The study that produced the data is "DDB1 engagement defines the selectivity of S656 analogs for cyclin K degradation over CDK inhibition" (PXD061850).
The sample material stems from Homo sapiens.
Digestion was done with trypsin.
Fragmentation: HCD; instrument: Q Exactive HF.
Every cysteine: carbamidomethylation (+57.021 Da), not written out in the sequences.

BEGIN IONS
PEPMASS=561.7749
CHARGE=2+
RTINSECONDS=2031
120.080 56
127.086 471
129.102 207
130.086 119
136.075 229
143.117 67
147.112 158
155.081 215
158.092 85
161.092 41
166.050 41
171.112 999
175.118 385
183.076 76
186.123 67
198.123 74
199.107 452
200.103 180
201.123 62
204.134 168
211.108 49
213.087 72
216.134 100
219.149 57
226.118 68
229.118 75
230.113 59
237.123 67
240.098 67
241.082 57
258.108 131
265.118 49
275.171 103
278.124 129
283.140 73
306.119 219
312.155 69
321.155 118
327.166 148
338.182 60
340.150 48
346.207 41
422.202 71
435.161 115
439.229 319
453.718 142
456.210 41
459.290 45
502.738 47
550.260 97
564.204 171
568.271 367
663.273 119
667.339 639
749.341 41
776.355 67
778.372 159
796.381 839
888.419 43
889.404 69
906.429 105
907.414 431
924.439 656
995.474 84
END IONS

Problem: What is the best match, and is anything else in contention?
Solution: {"(+26)-TAQEVETYR": "85%", "something unlisted": "15%"}

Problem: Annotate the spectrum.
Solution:
mz,ion
175.118,y(1) +R
338.182,y(2) +Y
439.229,y(3) +T
568.271,y(4) +E
667.339,y(5) +V
796.381,y(6) +E
924.439,y(7) +Q
995.474,y(8) +A
199.107,b(2) +(+26)-TA
327.166,b(3) +Q
456.210,b(4) +E
158.092,y(1)-NH3
321.155,y(2)-NH3
422.202,y(3)-NH3
550.260,y(4)-H2O
778.372,y(6)-H2O
906.429,y(7)-H2O
907.414,y(7)-NH3
453.718,y(7)-H2O²⁺
171.112,a(2)
200.103,internal AQ
201.123,internal EV-CO
211.108,internal EV-H2O
229.118,internal EV
230.113,internal QE-CO
237.123,internal TY-CO
240.098,internal QE-H2O
258.108,internal QE
265.118,internal TY
136.075,immonium Y

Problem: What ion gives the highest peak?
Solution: At m/z 171.112 the ion is a(2), which denotes the first 2 residues (TA), charge 1+, minus CO.

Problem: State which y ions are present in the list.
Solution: y1, y2, y3, y4, y5, y6, y7 and y8.

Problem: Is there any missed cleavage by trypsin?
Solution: Missed cleavages: none.